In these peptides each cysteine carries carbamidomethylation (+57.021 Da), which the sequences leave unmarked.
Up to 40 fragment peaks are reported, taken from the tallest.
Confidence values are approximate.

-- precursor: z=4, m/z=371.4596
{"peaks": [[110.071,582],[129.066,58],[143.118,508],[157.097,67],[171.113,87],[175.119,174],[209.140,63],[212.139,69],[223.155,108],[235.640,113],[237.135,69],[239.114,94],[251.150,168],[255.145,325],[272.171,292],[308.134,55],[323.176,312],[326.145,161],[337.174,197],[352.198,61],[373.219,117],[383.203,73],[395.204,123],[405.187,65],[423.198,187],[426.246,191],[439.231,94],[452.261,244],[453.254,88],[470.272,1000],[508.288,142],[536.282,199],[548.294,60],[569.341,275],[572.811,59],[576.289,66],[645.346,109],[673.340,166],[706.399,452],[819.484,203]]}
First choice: AGLPSTHLHVPTPR
Probability: 99%
Molecular formula: C66H107N21O18
Intensity explained: 79%
Labelled peaks:
y1 175.119
y2 272.171
y3 373.219
y4 470.272
y4^2+ 235.640
y5 569.341
y6 706.399
y7 819.484
y10^2+ 572.811
y12^3+ 452.261
b2 129.066
y2-NH3 255.145
int. GL-CO 143.118
int. GL 171.113
int. HV-CO 209.140
int. HL-CO 223.155
int. HV 237.135
int. TH 239.114
int. HL 251.150
int. STH-H2O 308.134
int. STH 326.145
int. THL 352.198
int. PSTH 423.198
int. STHL 439.231
int. PSTHL 536.282
int. PSTHLH 673.340
Imm-H 110.071

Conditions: The sample: run type: standard. The experiment used HCD for fragmentation. The peptides are synthetic standards.